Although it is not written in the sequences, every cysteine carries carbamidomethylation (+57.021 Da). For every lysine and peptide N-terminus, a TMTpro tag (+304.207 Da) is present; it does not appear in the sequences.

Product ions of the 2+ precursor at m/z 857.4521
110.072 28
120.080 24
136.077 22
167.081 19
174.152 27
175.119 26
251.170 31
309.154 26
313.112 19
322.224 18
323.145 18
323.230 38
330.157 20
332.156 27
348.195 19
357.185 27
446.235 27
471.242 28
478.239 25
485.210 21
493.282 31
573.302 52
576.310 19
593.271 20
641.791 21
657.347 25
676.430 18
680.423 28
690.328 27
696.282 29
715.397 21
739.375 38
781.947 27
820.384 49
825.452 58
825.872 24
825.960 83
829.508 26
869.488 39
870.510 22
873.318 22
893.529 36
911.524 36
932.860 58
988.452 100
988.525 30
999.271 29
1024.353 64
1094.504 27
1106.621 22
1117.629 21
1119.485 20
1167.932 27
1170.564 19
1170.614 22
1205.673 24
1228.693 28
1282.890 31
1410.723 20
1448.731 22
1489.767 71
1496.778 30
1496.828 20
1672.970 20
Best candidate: MGM[+15.9949]YPGVLVPSSR (prob. 75%); else M[+15.9949]GMYPGVLVPSSR (prob. 15%)
Protein: Arylsulfatase A (ARSA, P15289)
Precursor neutral mass: 1712.890 Da
Annotation (best match):
175.119  y1
446.235  y4
911.524  y9
493.282  b2
332.156  y3-NH3
893.529  y9-H2O
576.310  b3-CH4SO
739.375  b4-CH4SO
825.452  precursor-CH4SO^2
136.077  immonium Y
825.960  precursor-CH4SO^2 iso1

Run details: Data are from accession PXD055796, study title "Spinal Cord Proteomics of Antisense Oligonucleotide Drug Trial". The sample was taken from Homo sapiens. Sample conditions: run type: fraction series; material: spinal cord tissue; extract: high-pH reversed-phase peptide fraction; fraction: 24. The digesting enzyme was trypsin. Mass spectrometer Orbitrap Astral, fragmentation HCD.